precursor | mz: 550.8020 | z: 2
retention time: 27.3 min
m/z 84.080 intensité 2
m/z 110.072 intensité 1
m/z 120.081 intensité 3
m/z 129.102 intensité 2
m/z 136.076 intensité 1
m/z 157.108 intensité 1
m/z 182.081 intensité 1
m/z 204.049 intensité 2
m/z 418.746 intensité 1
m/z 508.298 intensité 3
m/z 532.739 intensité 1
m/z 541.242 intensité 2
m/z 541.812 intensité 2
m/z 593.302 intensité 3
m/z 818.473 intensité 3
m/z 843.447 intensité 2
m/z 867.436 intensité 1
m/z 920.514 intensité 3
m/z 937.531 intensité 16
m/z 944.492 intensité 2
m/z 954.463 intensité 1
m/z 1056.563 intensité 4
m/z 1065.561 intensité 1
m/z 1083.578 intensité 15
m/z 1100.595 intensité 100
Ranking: {"RTHLPGRTY": "90%"}
Modified residues: none | Molecular formula: C48H77N17O13 | Precursor mass error: +0.7 ppm | Matched intensity: 66% | Cleavages seen: 5 of 8 | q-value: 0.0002 | From protein: Zinc finger protein 768 (ZNF768, Q9H5H4) | Organism: Homo sapiens | Measured neutral mass: 1099.589 Da | Order not shown by the fragments: H3-L4, P5-R7
Ion assignments: Imm-H at 110.072 | Imm-Y at 136.076 | y1 at 182.081 | b4 at 508.298 | y5 at 593.302 | b7 at 818.473 | y7 at 843.447 | y8 at 944.492 | precursor at 1100.595

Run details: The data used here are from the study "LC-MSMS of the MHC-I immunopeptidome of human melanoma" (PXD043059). Species: Homo sapiens. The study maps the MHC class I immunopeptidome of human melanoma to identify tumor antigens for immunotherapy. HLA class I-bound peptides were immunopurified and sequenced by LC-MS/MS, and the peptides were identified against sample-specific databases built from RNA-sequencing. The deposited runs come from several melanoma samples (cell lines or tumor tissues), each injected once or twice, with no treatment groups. Sample conditions: extract: MHC class I immunoprecipitated peptides. The analysis was done without digesting the sample with a protease. Data acquired on orbitrap.